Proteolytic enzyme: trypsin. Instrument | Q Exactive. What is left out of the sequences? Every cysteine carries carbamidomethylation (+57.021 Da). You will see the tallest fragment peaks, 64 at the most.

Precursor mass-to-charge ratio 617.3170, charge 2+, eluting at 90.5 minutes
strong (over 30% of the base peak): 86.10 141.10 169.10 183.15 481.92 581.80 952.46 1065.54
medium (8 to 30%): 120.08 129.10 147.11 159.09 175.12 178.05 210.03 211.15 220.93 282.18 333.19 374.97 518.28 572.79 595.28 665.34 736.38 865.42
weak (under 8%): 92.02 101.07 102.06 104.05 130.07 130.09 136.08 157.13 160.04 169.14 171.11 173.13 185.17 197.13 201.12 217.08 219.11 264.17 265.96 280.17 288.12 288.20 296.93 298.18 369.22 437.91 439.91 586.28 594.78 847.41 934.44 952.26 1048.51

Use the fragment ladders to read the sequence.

The neutral mass calculated from the precursor m/z 617.3170 and charge 2+ is 1232.619 Da.

In the y series, reading runs from the C-terminus and begins at water plus a proton (19.018):
y1 147.11: +128.09 = K
y2 333.19: +186.08 = W
y4 518.28: +185.09 = perhaps A + N, or G + Q (order unknown)
y5 665.34: +147.06 = F
y6 736.38: +71.04 = A
y7 865.42: +129.04 = E
y8 952.46: +87.04 = S
y9 1065.54: +113.08 = L/I
From: last y ion; to: whole peptide (MH+); difference: 168.09 = perhaps A + P (order unknown)

The b series is read from the N-terminus and starts from a proton (1.007):
b2 169.10: +168.09 = perhaps A + P (order unknown)
b3 282.18: +113.08 = L/I

That gives <gap 168.09>LSEAF<gap 185.09>WK; these steps do not settle the rest. L = Leu or Ile.

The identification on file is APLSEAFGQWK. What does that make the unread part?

The gap of 168.09 is AP, calculated 168.090.
The gap of 185.09 is GQ, calculated 185.080.
Whole peptide: calculated 1232.619 Da, measured 1232.619.

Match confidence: 99%
Ion assignments: [(86.10, "L/I immonium"), (101.07, "Q immonium"), (102.06, "E immonium"), (120.08, "F immonium"), (129.10, "y1-H2O"), (130.09, "y1-NH3"), (141.10, "a2"), (147.11, "y1"), (159.09, "W immonium"), (169.10, "b2"), (173.13, "int LS-CO"), (183.15, "int PL-CO"), (201.12, "int LS"), (211.15, "int PL"), (217.08, "int SE"), (219.11, "int AF"), (264.17, "b3-H2O"), (280.17, "int PLS-H2O"), (282.18, "b3"), (288.12, "int SEA"), (298.18, "int PLS"), (333.19, "y2"), (518.28, "y4"), (572.79, "y10-H2O(2+)"), (581.80, "y10(2+)"), (665.34, "y5"), (736.38, "y6"), (847.41, "y7-H2O"), (865.42, "y7"), (934.44, "y8-H2O"), (952.46, "y8"), (1048.51, "y9-NH3"), (1065.54, "y9")]